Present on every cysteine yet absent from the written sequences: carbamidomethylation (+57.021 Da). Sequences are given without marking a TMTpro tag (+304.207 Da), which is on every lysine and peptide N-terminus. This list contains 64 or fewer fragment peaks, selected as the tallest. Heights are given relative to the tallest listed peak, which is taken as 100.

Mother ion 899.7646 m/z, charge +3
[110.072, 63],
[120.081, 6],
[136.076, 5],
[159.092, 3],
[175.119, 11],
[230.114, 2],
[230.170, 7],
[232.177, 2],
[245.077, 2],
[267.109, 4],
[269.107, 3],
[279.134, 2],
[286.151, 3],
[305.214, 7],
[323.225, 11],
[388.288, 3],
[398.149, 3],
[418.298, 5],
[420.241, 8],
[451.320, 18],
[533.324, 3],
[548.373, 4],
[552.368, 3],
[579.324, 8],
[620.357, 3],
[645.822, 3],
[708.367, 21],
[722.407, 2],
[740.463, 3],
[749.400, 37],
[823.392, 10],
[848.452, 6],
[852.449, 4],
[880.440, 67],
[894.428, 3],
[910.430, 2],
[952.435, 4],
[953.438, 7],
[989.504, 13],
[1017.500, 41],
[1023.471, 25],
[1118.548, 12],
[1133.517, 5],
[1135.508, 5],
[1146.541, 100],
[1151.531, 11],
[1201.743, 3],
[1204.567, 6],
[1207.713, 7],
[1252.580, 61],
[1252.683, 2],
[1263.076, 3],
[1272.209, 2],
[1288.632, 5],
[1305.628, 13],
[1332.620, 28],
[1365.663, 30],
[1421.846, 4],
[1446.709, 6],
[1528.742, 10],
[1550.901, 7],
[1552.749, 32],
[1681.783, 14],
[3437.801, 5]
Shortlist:
#1 DLSEMHEWITQAEDEYLQR	99%
Modifications: only the fixed ones; Intensity explained: 75%; Bonds covered: 16 of 18; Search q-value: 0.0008; From protein: Dystrophin-like (LOC103062955, A0A9F5MVI1); Location: 1043-1061; Protein's organism: Python bivittatus; Precursor neutral mass: 2696.272 Da
Ion assignments:
[110.072, 63] (H immonium),
[120.081, 6] (unassigned),
[136.076, 5] (Y immonium),
[159.092, 3] (W immonium),
[175.119, 11] (y1),
[230.114, 2] (TQ internal),
[230.170, 7] (unassigned),
[232.177, 2] (unassigned),
[245.077, 2] (ED internal),
[267.109, 4] (HE internal),
[269.107, 3] (MH internal),
[279.134, 2] (unassigned),
[286.151, 3] (y2-NH3),
[305.214, 7] (whole tag),
[323.225, 11] (unassigned),
[388.288, 3] (unassigned),
[398.149, 3] (EMH internal),
[418.298, 5] (unassigned),
[420.241, 8] (b1),
[451.320, 18] (unassigned),
[533.324, 3] (b2),
[548.373, 4] (unassigned),
[552.368, 3] (unassigned),
[579.324, 8] (y4),
[620.357, 3] (b3),
[645.822, 3] (unassigned),
[708.367, 21] (y5),
[722.407, 2] (unassigned),
[740.463, 3] (unassigned),
[749.400, 37] (b4),
[823.392, 10] (y6),
[848.452, 6] (unassigned),
[852.449, 4] (a5),
[880.440, 67] (b5),
[894.428, 3] (unassigned),
[910.430, 2] (unassigned),
[952.435, 4] (y7),
[953.438, 7] (unassigned),
[989.504, 13] (a6),
[1017.500, 41] (b6),
[1023.471, 25] (y8),
[1118.548, 12] (a7),
[1133.517, 5] (y9-H2O),
[1135.508, 5] (unassigned),
[1146.541, 100] (b7),
[1151.531, 11] (y9),
[1201.743, 3] (unassigned),
[1204.567, 6] (unassigned),
[1207.713, 7] (unassigned),
[1252.580, 61] (y10),
[1252.683, 2] (unassigned),
[1263.076, 3] (unassigned),
[1272.209, 2] (unassigned),
[1288.632, 5] (unassigned),
[1305.628, 13] (unassigned),
[1332.620, 28] (b8),
[1365.663, 30] (y11),
[1421.846, 4] (unassigned),
[1446.709, 6] (unassigned),
[1528.742, 10] (b10-H2O),
[1550.901, 7] (unassigned),
[1552.749, 32] (unassigned),
[1681.783, 14] (unassigned),
[3437.801, 5] (unassigned)

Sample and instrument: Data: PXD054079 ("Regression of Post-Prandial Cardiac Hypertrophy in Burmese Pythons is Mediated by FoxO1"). Biological source: Python bivittatus. Sample conditions: material: heart ventricle tissue; mixed: pooled feeding timepoints (TMT multiplex). The peptides come from proteins digested with trypsin. Instrument of acquisition: Q Exactive HF-X. These are deconvoluted peaks, so an ion of higher charge, the precursor included, can appear at its 1+ m/z.